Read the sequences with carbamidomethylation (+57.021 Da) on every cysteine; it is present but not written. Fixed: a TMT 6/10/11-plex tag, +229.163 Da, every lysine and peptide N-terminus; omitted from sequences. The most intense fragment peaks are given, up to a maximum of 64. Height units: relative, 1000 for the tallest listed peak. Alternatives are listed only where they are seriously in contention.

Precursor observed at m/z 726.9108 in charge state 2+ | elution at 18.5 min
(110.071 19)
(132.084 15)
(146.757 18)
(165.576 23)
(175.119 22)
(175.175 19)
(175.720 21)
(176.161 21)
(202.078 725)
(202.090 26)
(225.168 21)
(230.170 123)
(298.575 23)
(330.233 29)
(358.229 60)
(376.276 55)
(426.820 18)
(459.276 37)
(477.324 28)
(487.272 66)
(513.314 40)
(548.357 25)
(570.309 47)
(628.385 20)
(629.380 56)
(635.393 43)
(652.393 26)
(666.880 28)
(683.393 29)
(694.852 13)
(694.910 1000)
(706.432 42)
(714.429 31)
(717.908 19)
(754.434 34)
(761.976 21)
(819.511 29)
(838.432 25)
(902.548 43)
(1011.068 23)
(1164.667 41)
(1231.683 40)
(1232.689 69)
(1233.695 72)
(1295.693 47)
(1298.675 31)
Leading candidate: QEM[Oxidation]IASATK, 0.90
Chemical formula: C56[13C]8H111N13[15N]2O20S
Mass error: +0.7 ppm
Bonds covered: 8 of 8
Precursor neutral mass: 1451.807 Da
Order not fixed by the main ion series: none
Ions assigned:
mz,ion
694.910,parent-CH4SO++
230.170,cleaved tag
487.272,b2
358.229,b1
376.276,y1
570.309,b3-CH4SO
902.548,y7-CH4SO
635.393,y4
706.432,y5
459.276,a2
754.434,b5-CH4SO
683.393,b4-CH4SO
330.233,a1
819.511,y6
477.324,y2
548.357,y3
717.908,parent-H2O++

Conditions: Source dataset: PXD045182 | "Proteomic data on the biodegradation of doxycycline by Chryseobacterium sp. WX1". The origin of the sample is Chryseobacterium sp. P567. Enzyme used for proteolysis: trypsin. Peptides were fragmented with HCD and the spectra were recorded on Orbitrap Exploris 480.